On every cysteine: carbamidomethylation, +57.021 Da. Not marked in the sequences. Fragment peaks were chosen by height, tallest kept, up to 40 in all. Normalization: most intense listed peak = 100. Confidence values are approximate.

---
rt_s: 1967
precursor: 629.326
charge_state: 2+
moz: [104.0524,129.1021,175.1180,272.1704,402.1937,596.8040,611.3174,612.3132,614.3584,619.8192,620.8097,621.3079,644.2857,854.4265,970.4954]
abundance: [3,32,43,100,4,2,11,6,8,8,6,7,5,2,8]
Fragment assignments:
y1 +R: 175.1180
y5: 614.3584
y8 +NNQ: 970.4954
b3 +MRN: 402.1937
b5 +NQ: 644.2857
b7 +PI: 854.4265
prec-NH3++: 620.8097
imm(M): 104.0524
prec-NH3++ iso1: 621.3079
Proposed sequence: MRNNQPITQR, almost certain
Modifications: none
Calculated monoisotopic mass: 1256.6408 Da
Explained intensity: 35%
Bond coverage: 5 of 9
Precursor neutral mass: 1256.637 Da
Residues whose order the peaks leave open: M1-R2, N4-Q5, P6-I7, T8-Q9

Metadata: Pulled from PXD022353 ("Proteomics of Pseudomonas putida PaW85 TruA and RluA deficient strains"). Organism: Pseudomonas putida KT2440. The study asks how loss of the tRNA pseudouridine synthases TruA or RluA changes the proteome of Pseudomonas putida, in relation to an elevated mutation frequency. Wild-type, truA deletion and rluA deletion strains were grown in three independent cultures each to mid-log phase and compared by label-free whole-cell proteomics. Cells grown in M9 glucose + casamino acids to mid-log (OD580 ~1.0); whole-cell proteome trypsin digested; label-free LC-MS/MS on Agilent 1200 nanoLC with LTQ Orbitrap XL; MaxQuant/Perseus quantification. The sample: strain: PaW85 (KT2440 isogenic); material: whole cells; genotype: truA deletion; medium: M9 glucose + casamino acids; time: mid-log phase. Cleavage enzyme: trypsin. Note that the instrument was LTQ Orbitrap XL.